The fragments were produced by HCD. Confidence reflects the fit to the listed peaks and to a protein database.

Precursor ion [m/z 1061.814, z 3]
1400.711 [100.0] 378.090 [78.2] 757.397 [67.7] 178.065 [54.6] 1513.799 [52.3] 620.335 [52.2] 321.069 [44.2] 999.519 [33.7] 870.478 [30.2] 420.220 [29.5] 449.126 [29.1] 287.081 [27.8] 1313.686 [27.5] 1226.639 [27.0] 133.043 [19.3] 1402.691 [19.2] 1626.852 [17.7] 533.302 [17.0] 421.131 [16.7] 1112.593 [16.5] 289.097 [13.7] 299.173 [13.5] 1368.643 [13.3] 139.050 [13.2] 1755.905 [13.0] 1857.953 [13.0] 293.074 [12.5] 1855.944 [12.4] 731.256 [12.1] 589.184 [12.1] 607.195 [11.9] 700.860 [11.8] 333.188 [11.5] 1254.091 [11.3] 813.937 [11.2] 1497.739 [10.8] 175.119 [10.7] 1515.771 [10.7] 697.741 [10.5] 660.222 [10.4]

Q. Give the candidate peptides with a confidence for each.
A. C[Carbamidomethyl]C[Carbamidomethyl]GAGTAADTDM[Oxidation]TTQLISSNLELHSLSTGR
Match confidence: secure

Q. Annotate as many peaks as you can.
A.
- 1400.711: y13
- 378.090: b3
- 757.397: y7
- 1513.799: y14
- 620.335: y6
- 321.069: b2
- 999.519: y9
- 870.478: y8
- 420.220: y4
- 449.126: b4
- 1313.686: y12
- 1226.639: y11
- 133.043: a1
- 533.302: y5
- 421.131: a4
- 1112.593: y10
- 289.097: internal C[Carbamidomethyl]GA
- 293.074: a2
- 731.256: b8-H2O
- 589.184: b6-H2O
- 607.195: b6
- 700.860: y13 2+
- 333.188: y3
- 813.937: y15 2+
- 175.119: y1
- 660.222: b7-H2O

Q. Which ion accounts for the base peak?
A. m/z 1400.711 = y13; the last 13 residues (SSNLELHSLSTGR), charge 1+.

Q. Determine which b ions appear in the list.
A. b2, b3, b4 and b6.

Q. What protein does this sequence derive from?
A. Proteasome subunit beta type-7 (PSMB7, Q99436), residues 86 to 115.